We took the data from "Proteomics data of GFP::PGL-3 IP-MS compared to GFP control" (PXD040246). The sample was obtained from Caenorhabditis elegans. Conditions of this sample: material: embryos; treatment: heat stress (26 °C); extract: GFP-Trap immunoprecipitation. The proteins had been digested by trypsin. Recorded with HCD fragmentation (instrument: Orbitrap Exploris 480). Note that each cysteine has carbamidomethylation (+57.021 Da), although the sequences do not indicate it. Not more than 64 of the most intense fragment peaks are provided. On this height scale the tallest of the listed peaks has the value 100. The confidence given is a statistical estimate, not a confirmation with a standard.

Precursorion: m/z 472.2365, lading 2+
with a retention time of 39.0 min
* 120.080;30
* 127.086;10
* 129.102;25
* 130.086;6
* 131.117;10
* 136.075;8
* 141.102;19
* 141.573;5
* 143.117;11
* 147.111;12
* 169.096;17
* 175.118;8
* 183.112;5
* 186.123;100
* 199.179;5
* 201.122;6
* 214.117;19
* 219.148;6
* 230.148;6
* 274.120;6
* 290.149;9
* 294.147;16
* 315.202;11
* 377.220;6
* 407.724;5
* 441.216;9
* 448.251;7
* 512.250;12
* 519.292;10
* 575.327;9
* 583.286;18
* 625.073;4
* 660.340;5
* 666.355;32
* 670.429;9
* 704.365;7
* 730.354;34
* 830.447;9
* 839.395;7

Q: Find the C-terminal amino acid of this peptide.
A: Lysine [K].

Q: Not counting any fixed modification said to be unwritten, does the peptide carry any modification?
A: Modified: yes (oxidation on M7).

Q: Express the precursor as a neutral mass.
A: 942.458 Da, the result of (m/z minus 1.00728) times 2.

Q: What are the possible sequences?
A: NVFAAFM(ox)K [fairly high, 90%]

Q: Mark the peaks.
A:
ion	m/z
immonium F	120.080
y1-18	129.102
y1-17	130.086
y1	147.111
a2	186.123
b2	214.117
y2-64	230.148
internal FAA	290.149
y2	294.147
y3	441.216
y4-64	448.251
y4	512.250
y5-64	519.292
y5	583.286
y6-64	666.355
y6	730.354